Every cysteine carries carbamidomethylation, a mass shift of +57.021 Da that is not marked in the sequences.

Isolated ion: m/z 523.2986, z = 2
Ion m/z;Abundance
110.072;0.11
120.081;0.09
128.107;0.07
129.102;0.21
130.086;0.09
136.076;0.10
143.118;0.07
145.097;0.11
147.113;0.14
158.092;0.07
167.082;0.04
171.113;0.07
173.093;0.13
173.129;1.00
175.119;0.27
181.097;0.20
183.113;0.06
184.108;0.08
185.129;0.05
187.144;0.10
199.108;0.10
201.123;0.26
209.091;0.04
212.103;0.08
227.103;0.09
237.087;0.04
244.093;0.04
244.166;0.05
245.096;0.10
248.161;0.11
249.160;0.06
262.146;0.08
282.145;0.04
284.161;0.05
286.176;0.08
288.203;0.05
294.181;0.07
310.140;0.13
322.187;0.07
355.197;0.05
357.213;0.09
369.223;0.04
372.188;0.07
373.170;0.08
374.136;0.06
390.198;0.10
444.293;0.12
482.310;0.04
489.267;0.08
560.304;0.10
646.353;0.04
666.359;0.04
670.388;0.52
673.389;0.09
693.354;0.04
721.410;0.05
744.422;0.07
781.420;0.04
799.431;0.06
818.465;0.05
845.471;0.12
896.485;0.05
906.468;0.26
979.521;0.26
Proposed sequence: TVTALAVQDK
Reliability: very high
Other contenders: none close
Elemental formula: C45H80N12O16
Monoisotopic mass: 1044.5815 Da
Cleavages seen: 7 of 9
From protein: Uncharacterized protein LOC118276642 (LOC118276642, A0A9R0DYB3)
Peak annotations: 147.113 [y1], 390.198 [y3], 489.267 [y4], 560.304 [y5], 673.389 [y6], 744.422 [y7], 845.471 [y8], 201.123 [b2], 129.102 [y1-H2O], 130.086 [y1-NH3], 372.188 [y3-H2O], 373.170 [y3-NH3], 183.113 [b2-H2O], 284.161 [b3-H2O], 355.197 [b4-H2O], 173.129 [a2], 286.176 [int TAL], 357.213 [int TALA]

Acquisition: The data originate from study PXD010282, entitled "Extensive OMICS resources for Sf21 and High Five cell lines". Species in the dataset: Spodoptera frugiperda and Trichoplusia ni. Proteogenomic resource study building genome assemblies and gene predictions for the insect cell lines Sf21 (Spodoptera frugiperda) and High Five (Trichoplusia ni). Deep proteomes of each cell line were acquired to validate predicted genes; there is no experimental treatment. Conditions of this sample: strain: Sf21; material: cells; extract: tryptic peptides, high pH reversed-phase prefractionated; method: MaxQuant Andromeda peak list, HCD FTMS. The digesting enzyme was trypsin. Multiply charged fragments may be listed at their singly charged m/z, since the data were charge-deconvoluted.